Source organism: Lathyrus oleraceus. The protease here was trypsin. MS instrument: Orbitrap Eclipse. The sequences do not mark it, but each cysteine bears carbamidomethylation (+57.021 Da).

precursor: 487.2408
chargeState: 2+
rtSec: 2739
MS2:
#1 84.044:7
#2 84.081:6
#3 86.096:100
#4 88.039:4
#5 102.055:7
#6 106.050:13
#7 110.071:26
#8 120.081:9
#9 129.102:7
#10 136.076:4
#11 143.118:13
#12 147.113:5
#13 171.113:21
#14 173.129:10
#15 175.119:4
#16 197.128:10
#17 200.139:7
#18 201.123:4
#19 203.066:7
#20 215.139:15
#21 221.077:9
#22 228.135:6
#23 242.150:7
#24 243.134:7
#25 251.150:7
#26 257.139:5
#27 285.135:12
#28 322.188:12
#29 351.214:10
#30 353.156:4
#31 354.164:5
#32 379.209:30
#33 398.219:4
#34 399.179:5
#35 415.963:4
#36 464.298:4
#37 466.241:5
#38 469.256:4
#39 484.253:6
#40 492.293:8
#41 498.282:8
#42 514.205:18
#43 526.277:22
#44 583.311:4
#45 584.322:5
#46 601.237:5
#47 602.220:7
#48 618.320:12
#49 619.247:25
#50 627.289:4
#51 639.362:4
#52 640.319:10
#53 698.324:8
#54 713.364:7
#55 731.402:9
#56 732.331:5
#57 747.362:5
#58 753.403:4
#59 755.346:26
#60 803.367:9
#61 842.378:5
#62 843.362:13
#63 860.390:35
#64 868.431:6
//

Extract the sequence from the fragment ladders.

The precursor has m/z 487.2408 and charge 2+, which gives a neutral mass of 972.467 Da.

Starting from water plus a proton (19.018), the y series reads from the C-terminus:
y1 106.050: +87.032 = S
y2 221.077: +115.027 = D
y? 619.247: +398.170 = residues not identified by this step
y? 732.331: +113.084 = L/I
y? 803.367: +71.036 = A
y? 860.390: +57.023 = G
From the last y ion to the intact peptide (MH+): 113.08 = L/I

b series, read from the N-terminus, starting from a proton (1.007):
b2 171.113: +170.106 = a gap that could be A + V, or G + L/I
b3 242.150: +71.037 = A
b5 492.293: +250.143 = a gap that could be H + L/I
b6 639.362: +147.069 = F
b7 753.403: +114.041 = N
b8 868.431: +115.028 = D
What is left from the last b ion to MH+ less water: 87.03 = S

Given the precursor mass, the b ion at 492.293 and the y ion at 619.247 break bonds that are 137.06 apart: H

Calculated mass 972.466 Da; matched peptide LGAIHFNDS. The ladders do not distinguish L from I.

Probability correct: 99%
Peak annotations: immonium L/I at 86.096, y1-18 at 88.039, y1 at 106.050, immonium H at 110.071, immonium F at 120.081, a2 at 143.118, b2 at 171.113, y2-18 at 203.066, y2 at 221.077, b3 at 242.150, internal IH at 251.150, internal HF-28 at 257.139, internal HF at 285.135, internal AIH at 322.188, internal GAIH at 379.209, internal IHF at 398.219, internal HFN at 399.179, a5 at 464.298, internal AIHF at 469.256, b5 at 492.293, internal HFND at 514.205, y5-18 at 601.237, y5-17 at 602.220, y5 at 619.247, b6 at 639.362, y6 at 732.331, b7 at 753.403, y7 at 803.367, y8-18 at 842.378, y8-17 at 843.362, y8 at 860.390, b8 at 868.431